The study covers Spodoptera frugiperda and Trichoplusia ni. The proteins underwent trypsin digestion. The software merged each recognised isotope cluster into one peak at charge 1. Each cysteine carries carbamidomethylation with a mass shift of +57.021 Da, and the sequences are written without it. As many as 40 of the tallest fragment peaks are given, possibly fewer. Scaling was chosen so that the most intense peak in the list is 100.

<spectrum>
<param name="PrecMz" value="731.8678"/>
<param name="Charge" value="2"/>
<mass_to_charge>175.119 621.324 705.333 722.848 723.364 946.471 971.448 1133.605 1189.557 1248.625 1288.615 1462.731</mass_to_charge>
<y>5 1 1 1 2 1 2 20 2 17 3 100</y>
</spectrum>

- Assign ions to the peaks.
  [(175.119, "y1"), (621.324, "y5"), (1133.605, "y10"), (1248.625, "y11"), (971.448, "b9"), (1189.557, "b11"), (1288.615, "b12"), (946.471, "y8-NH3"), (723.364, "p-NH3 2+"), (1462.731, "p")]

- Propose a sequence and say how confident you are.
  {"VDN(+0.98)GLGREEFAVR": "99%"}

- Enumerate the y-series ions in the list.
  y1, y5, y10 and y11.